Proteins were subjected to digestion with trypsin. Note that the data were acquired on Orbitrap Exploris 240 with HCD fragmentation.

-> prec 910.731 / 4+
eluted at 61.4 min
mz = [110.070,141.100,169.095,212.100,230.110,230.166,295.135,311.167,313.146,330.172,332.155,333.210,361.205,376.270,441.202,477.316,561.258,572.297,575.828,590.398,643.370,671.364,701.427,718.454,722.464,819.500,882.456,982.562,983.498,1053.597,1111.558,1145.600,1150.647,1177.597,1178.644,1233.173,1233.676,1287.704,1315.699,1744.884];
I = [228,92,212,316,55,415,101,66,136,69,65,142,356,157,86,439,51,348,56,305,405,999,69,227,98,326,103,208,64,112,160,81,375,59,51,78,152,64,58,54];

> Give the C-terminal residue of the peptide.
The residue is lysine (K).

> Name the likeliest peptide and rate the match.
[+229.1629]-MPNVPNTQPAIM[+15.9949]K[+229.1629]PTEEHPAYTQITK[+229.1629]
Certainty: 99%

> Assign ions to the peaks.
110.070 immonium H, 141.100 int PA-CO, 169.095 int PA, 212.100 int PN, 230.110 int TQ, 230.166 whole tag, 295.135 int PNT-H2O, 311.167 int PNV, 313.146 int PNT, 332.155 int PAY, 333.210 a1, 361.205 b1, 376.270 y1, 441.202 int PNTQ, 477.316 y2, 561.258 int PAYTQ, 572.297 b3, 575.828 y8^2, 590.398 y3, 643.370 a4, 671.364 b4, 701.427 y4-NH3, 718.454 y4, 819.500 y5, 882.456 b6, 982.562 y6, 983.498 b7, 1053.597 y7, 1111.558 b8, 1150.647 y8, 1287.704 y9

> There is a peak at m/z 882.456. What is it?
m/z 882.456 is labelled b6, which refers to the first 6 residues (MPNVPN), charge 1+.

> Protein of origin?
Secretory carrier-associated membrane protein 1 (Scamp1, Q8K021), residues 53 to 78.